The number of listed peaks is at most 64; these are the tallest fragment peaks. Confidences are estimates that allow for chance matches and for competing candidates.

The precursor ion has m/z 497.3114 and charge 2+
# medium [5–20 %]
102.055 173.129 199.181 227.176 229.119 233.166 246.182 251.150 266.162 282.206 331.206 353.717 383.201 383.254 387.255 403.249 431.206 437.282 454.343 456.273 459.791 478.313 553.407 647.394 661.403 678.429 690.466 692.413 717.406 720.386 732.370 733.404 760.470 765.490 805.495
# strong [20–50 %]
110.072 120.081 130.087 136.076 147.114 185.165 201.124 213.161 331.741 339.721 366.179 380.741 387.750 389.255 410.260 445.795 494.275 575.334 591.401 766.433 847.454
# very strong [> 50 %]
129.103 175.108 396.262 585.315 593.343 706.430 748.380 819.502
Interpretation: DIHKVILVG, good, 85%; alternatively DIHKVLLVG, speculative, 10%
Chemical formula: C46H80N12O12 | Theoretical neutral mass: 992.6019 Da | Error: +6.4 ppm | Cleavages seen: 7 of 8 | Termini: one end was not made by the enzyme
Fragment ions for the first candidate: 175.11 is y2 | 383.25 is y7^2 | 229.12 is b2 | 366.18 is b3 | 494.28 is b4 | 593.34 is b5 | 706.43 is b6 | 353.72 is b6^2 | 410.26 is b7^2 | 459.79 is b8^2 | 575.33 is b5-18 | 201.12 is a2 | 678.43 is a6 | 454.34 is internal-KVIL | 478.31 is internal-IHKV | 110.07 is imm H

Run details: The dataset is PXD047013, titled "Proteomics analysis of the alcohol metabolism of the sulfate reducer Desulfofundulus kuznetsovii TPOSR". Material from Desulfofundulus sp. TPOSR was analysed. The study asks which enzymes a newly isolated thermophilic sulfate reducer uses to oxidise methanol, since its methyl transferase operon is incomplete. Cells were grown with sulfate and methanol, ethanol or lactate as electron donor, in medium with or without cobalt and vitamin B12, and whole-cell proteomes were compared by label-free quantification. Sample details: strain: TPOSR (DSM 110707); genome: GCF_011393055.1; material: cells; treatment: methanol (20 mM) as electron donor; time: mid-exponential phase. Peptides were produced with trypsin as the protease. Note that the data were acquired on Orbitrap Exploris 480 with HCD fragmentation.